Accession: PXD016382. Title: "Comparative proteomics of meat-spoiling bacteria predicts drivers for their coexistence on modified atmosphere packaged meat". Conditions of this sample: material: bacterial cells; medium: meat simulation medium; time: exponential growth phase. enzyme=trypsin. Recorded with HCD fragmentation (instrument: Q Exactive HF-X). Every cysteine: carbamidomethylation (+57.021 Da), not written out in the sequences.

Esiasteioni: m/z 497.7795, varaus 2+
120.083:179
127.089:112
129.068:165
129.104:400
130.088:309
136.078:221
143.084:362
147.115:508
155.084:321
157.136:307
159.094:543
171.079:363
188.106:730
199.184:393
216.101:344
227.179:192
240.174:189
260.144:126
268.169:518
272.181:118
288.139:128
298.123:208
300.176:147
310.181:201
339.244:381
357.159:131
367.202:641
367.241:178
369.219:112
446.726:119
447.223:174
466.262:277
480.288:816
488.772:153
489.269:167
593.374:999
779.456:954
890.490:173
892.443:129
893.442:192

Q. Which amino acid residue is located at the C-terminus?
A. Lysine, symbol K.

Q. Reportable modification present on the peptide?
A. No, none.

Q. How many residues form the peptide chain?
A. A total of 8 residues.

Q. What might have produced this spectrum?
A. NTWLLGYK
Certainty: 99%

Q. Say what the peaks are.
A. 129.104 y1-H2O, 130.088 y1-NH3, 136.078 imm. Y, 147.115 y1, 159.094 imm. W, 188.106 a2, 199.184 int(LL-CO), 216.101 b2, 227.179 int(LL), 260.144 int(TW-CO), 272.181 int(WL-CO), 288.139 int(TW), 300.176 int(WL), 310.181 y2, 367.202 y3, 480.288 y4, 488.772 precursor-H2O^2+, 489.269 precursor-NH3^2+, 593.374 y5, 779.456 y6

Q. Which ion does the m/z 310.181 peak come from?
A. That peak, m/z 310.181, is y2: the last 2 residues (YK), charge 1+.